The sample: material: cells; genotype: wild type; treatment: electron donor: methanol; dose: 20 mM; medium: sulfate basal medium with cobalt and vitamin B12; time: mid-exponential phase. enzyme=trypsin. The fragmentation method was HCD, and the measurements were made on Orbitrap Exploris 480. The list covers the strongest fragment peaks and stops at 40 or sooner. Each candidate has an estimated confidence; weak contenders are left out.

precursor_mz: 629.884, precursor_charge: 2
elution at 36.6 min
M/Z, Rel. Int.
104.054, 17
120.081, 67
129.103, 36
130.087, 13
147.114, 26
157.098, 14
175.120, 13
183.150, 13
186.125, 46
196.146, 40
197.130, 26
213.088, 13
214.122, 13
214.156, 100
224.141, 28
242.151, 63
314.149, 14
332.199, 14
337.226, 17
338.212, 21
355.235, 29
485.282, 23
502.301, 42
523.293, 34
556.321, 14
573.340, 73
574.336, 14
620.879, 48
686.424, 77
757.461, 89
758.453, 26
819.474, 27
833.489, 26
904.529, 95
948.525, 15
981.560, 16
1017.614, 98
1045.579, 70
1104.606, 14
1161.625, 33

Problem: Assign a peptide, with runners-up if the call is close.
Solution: QILFALAGNAIK - secure, 99%

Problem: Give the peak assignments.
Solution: immonium F at 120.081, y1-H2O at 129.103, y1-NH3 at 130.087, y1 at 147.114, a2 at 214.156, b2-H2O at 224.141, b2 at 242.151, int AGNA at 314.149, int LFA at 332.199, b3-H2O at 337.226, b3-NH3 at 338.212, b3 at 355.235, b4-NH3 at 485.282, b4 at 502.301, b5-NH3 at 556.321, b5 at 573.340, prec-H2O++ at 620.879, b6 at 686.424, b7 at 757.461, y9 at 904.529, b10-H2O at 981.560, y10 at 1017.614

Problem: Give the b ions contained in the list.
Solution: b2, b3, b4, b5, b6 and b7.

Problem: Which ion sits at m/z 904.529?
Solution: m/z 904.529 is labelled y9, which refers to the last 9 residues (FALAGNAIK), charge 1+.

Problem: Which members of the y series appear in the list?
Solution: y1, y9 and y10.

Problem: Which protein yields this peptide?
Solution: histidine kinase (C3Y92_18910, A0A4P6HQV4, Solidesulfovibrio carbinolicus), residues 278 to 289.